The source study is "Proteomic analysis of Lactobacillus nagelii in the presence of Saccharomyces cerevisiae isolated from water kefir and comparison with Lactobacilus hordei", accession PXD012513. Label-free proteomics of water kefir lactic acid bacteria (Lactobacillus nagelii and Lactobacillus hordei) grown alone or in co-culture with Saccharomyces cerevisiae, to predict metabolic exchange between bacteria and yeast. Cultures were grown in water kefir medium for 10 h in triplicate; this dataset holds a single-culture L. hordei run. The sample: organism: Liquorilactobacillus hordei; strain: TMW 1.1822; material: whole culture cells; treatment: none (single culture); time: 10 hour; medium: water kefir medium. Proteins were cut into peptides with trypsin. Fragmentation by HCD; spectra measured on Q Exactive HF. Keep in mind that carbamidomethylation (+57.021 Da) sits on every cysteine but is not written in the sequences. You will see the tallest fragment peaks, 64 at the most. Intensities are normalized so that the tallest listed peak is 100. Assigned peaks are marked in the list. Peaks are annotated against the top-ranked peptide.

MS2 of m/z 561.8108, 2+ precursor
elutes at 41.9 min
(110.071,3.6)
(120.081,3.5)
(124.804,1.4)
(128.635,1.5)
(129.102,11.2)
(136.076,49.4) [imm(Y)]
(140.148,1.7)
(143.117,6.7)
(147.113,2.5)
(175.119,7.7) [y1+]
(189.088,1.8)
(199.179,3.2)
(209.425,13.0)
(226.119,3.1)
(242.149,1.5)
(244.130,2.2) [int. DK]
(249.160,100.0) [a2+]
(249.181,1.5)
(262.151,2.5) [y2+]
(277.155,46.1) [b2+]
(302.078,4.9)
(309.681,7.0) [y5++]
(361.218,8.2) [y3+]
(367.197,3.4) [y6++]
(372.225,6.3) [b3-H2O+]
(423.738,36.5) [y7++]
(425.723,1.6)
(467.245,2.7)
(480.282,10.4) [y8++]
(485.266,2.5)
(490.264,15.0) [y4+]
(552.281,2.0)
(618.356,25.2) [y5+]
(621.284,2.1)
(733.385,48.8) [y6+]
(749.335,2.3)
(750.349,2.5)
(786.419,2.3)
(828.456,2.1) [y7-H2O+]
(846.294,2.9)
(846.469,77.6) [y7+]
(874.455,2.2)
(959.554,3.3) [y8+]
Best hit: YIIDKEVSR, 99%
PTMs: none
Theoretical neutral mass: 1121.6081 Da
Precursor mass error: -0.9 ppm
Bonds covered: 8 of 8
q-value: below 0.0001
Protein match: Threonine--tRNA ligase (thrS, A0A3Q8C9X4)
Protein positions: 279-287
Taxon: Liquorilactobacillus hordei
Stretches of unproven order: none